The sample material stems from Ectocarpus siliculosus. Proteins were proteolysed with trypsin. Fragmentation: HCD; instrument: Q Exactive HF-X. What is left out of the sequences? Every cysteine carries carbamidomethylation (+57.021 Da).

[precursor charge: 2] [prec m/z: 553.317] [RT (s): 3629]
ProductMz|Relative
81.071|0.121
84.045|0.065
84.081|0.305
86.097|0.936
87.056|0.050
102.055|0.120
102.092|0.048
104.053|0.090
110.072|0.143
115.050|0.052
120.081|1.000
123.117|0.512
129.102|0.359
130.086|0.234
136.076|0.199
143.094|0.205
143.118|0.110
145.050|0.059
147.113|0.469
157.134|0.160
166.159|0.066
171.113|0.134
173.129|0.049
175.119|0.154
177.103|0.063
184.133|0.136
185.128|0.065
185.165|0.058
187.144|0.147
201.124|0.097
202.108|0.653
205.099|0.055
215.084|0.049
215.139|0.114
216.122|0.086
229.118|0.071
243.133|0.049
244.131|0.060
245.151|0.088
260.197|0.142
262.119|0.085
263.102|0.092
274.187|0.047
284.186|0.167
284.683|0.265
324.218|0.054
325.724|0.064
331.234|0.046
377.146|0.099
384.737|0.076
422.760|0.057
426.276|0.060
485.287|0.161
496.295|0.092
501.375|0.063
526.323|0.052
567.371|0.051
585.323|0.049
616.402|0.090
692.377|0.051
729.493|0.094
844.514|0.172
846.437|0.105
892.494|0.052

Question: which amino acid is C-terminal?
Lysine, symbol K.

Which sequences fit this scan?
* GGFDLDKIIK (confidence 0.99)

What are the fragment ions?
84.081: immonium K-NH3; 86.097: immonium L/I; 87.056: a2; 115.050: b2; 120.081: immonium F; 129.102: y1-H2O; 130.086: y1-NH3; 147.113: y1; 260.197: y2; 262.119: b3; 377.146: b4; 422.760: y7++; 496.295: y8++; 501.375: y4; 616.402: y5; 729.493: y6; 844.514: y7; 846.437: b8

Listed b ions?
b2, b3, b4 and b8.